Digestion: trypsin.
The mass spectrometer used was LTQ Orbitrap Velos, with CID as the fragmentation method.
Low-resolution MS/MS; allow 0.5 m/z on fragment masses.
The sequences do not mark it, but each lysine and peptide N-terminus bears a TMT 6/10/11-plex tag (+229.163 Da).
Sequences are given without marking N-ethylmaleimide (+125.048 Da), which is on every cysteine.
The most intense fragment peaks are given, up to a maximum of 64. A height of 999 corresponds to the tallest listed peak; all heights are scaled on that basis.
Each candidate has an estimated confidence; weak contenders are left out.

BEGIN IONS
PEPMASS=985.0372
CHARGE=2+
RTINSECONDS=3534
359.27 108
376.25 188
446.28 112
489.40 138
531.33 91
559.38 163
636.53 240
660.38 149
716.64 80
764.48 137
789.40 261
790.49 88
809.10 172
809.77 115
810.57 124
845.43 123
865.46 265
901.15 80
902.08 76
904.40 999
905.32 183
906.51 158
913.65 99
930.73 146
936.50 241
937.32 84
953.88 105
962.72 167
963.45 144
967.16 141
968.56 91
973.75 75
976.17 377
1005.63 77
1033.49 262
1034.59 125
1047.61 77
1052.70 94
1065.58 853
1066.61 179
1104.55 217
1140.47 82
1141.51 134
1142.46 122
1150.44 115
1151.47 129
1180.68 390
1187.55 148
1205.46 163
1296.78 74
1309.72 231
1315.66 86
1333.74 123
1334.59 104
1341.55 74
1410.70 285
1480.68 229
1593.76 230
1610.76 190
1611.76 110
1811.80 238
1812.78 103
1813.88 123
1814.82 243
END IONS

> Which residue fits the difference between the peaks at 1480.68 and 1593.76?
The residue matching the gap of 113.08 is leucine or isoleucine (L/I), residue mass 113.08.

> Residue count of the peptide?
The peptide is 13 residues long.

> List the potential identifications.
ESLTEDEATQFLK - 0.99

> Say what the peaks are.
359.27 (b(1) or y(1)-NH3), 376.25 (y(1)), 446.28 (b(2)), 489.40 (y(2)), 531.33 (a(3)), 559.38 (b(3)), 636.53 (y(3)), 660.38 (b(4)), 764.48 (y(4)), 789.40 (b(5)), 790.49 (b(5) M+1), 865.46 (y(5)), 904.40 (b(6)), 905.32 (b(6) M+1), 936.50 (y(6)), 937.32 (y(6) M+1), 976.17 (p-H2O^2), 1005.63 (a(7)), 1033.49 (b(7)), 1034.59 (b(7) M+1), 1047.61 (y(7)-H2O), 1065.58 (y(7)), 1066.61 (y(7) M+1), 1104.55 (b(8)), 1180.68 (y(8)), 1187.55 (b(9)-H2O), 1205.46 (b(9)), 1309.72 (y(9)), 1315.66 (b(10)-H2O), 1333.74 (b(10)), 1334.59 (b(10) M+1), 1410.70 (y(10)), 1480.68 (b(11)), 1593.76 (b(12)), 1610.76 (y(12)), 1611.76 (y(12) M+1)

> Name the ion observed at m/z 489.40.
Peak m/z 489.40 -> y(2): the last 2 residues (LK), charge 1+.

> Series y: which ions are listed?
y1, y2, y3, y4, y5, y6, y7, y8, y9, y10 and y12.